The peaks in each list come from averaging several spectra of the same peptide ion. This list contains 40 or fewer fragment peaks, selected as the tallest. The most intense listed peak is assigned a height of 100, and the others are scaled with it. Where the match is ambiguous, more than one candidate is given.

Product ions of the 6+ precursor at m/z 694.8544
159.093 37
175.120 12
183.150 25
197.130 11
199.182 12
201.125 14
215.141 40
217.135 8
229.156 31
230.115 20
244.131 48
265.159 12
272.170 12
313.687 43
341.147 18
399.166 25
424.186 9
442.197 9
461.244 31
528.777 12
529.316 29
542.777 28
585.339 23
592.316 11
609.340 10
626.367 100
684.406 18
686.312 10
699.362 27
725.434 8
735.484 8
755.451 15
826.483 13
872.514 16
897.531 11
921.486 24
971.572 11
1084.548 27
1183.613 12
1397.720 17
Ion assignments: 175.120 = y1; 529.316 = y5; 265.159 = y5(2+); 626.367 = y6; 313.687 = y6(2+); 725.434 = y7; 872.514 = y8; 971.572 = y9; 921.486 = b9; 461.244 = b9(2+); 1084.548 = b10; 542.777 = b10(2+); 1183.613 = b11; 592.316 = b11(2+); 1397.720 = b13; 699.362 = b13(2+); 609.340 = y6-NH3; 197.130 = internal VP; 201.125 = internal IS; 341.147 = internal PQD; 399.166 = internal PWD; 442.197 = internal PQDT; 159.093 = immonium W
Best hit: PAGRPLVDDYVVDIPQDTWIEQPWDMGVVFVPPISGR
Match confidence: strong
Modifications: none
Elemental formula: C192H287N47O55S
Intensity explained: 63%
Backbone bonds with an ion: 10 of 36
Source protein: Xanthine-guanine phosphoribosyltransferase (gpt, P0A9M5)
Location: 116-152
Taxon: Escherichia coli

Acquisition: Species of origin: Escherichia coli. MS2 fragmentation method: HCD.